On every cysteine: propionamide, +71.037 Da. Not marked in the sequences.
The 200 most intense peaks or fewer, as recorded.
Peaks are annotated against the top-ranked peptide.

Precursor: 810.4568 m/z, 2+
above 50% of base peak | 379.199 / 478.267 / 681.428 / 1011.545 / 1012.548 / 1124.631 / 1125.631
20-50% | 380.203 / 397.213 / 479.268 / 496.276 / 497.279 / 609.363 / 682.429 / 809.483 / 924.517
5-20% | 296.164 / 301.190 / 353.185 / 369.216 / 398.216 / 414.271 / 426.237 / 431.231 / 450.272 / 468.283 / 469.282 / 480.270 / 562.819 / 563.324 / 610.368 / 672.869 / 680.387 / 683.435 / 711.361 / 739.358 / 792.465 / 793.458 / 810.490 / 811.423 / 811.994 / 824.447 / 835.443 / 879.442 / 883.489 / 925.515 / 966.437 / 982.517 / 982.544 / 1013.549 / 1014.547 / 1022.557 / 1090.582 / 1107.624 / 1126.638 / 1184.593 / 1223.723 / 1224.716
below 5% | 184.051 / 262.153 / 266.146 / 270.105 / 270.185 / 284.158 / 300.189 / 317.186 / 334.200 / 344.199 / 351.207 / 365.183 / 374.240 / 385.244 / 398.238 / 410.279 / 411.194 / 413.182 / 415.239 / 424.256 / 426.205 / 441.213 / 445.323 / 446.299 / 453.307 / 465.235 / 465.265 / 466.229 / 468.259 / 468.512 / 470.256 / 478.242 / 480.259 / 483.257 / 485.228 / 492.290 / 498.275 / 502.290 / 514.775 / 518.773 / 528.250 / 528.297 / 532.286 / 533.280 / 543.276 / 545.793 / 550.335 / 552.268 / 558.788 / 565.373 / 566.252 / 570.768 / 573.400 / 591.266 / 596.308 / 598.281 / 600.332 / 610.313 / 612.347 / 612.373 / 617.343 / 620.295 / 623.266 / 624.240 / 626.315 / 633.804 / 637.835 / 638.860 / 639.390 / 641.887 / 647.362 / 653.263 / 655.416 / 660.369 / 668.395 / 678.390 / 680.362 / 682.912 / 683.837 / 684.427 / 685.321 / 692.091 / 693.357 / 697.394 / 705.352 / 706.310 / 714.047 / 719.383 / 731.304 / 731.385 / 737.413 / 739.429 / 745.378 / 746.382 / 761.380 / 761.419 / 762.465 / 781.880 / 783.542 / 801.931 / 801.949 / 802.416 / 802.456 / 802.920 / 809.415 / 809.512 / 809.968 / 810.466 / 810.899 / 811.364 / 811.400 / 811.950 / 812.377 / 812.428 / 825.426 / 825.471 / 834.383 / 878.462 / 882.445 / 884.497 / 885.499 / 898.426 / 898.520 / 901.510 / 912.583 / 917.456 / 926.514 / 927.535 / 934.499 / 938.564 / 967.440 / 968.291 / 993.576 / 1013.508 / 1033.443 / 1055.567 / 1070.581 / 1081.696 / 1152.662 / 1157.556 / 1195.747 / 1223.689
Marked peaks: y3 at 301.190, y4 at 414.271, y7 at 681.428, y9 at 924.517, y10 at 1011.545, y11 at 1124.631, y11^2 at 562.819, y12 at 1223.689, y12^2 at 612.347, b3 at 296.164, b4 at 397.213, b5 at 496.276, b6 at 609.363, y3-17 at 284.158, y8-17 at 792.465, b4-18 at 379.199, b5-18 at 478.267, b7-18 at 678.390, a4 at 369.216, a5 at 468.283, parent-17^2 at 801.949, internal-VLS at 300.189, internal-LATV at 385.244, b4-18 iso1 at 380.203, b4 iso1 at 398.216, a5 iso1 at 469.282, b5-18 iso1 at 479.268, b5-18 iso2 at 480.270, b5 iso1 at 497.279, y11^2 iso1 at 563.324, b6 iso1 at 610.368, y7 iso1 at 682.429, y7 iso2 at 683.435, parent-17^2 iso1 at 802.456, y9 iso1 at 925.515, y9 iso2 at 926.514, y10 iso1 at 1012.548, y10 iso2 at 1013.549, y10 iso3 at 1014.547, y11 iso1 at 1125.631, y11 iso2 at 1126.638
Possible sequences:
* (pyro)-ELATVLSDQPGLLGPK (75%)

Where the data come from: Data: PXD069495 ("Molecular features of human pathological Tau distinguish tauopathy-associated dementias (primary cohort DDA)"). The sample was sourced from Homo sapiens. Conditions of this sample: material: cerebral cortex; clinical group: chronic traumatic encephalopathy; extract: sarkosyl-insoluble fraction. Protease used: trypsin. Which instrument? timsTOF Pro.